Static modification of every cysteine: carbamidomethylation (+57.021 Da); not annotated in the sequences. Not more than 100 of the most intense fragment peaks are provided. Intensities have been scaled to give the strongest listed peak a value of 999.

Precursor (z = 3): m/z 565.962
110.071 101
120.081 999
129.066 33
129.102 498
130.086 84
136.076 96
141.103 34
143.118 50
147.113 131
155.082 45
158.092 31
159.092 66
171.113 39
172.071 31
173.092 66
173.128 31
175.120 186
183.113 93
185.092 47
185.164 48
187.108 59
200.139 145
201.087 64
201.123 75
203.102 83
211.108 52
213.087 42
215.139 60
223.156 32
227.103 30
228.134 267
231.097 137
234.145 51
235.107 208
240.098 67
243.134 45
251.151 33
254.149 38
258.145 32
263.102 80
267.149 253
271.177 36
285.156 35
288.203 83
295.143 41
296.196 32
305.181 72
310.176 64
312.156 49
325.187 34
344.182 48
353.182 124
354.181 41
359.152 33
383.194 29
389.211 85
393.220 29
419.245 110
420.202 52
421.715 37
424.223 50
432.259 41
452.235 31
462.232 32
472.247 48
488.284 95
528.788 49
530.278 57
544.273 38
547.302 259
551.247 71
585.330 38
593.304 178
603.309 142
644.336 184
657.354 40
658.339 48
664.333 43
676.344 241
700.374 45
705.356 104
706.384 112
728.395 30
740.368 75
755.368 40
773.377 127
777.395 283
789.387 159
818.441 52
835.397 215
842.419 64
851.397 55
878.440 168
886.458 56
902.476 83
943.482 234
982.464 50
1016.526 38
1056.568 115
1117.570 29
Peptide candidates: {"AKFDVSGLTTEQMLR": 0.99}
Modifications: none | Explained intensity: 34% | Bond coverage: 10 of 14 | Protein match: Exopolyphosphatase PRUNE1 (Prune1, Q8BIW1) | Protein's organism: Mus musculus | Measured neutral mass: 1694.864 Da | Residues whose order the peaks leave open: A1-K2, F3-D4, V5-G7
Matched peaks: {"F immonium": 120.081, "y1-NH3": 158.092, "y1": 175.120, "b2-NH3": 183.113, "b2": 200.139, "internal SGL": 258.145, "y2-NH3": 271.177, "y2": 288.203, "b7^2": 353.182, "y3": 419.245, "b4": 462.232, "y4-NH3": 530.278, "b5-NH3": 544.273, "y4": 547.302, "y5-H2O": 658.339, "y5": 676.344, "b7": 705.356, "y13-NH3^2": 740.368, "y6": 777.395, "b8": 818.441, "y7": 878.440, "y10-H2O": 1117.570}
Probable co-eluting peptide: FFGNLMDASK/2 at m/z 565.27, with y1 147.113, y2 234.145, b2 295.143, y3 305.181, y5 551.247, y6 664.333, y8 835.397, y9 982.464

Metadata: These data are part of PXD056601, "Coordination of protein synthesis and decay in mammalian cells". Source species: Mus musculus. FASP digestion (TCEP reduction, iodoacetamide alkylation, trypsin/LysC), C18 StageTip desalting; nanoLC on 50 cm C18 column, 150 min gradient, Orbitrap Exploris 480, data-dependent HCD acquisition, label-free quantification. Cleaved with trypsin. Fragmentation was carried out by HCD, with Orbitrap Exploris 480 as the instrument.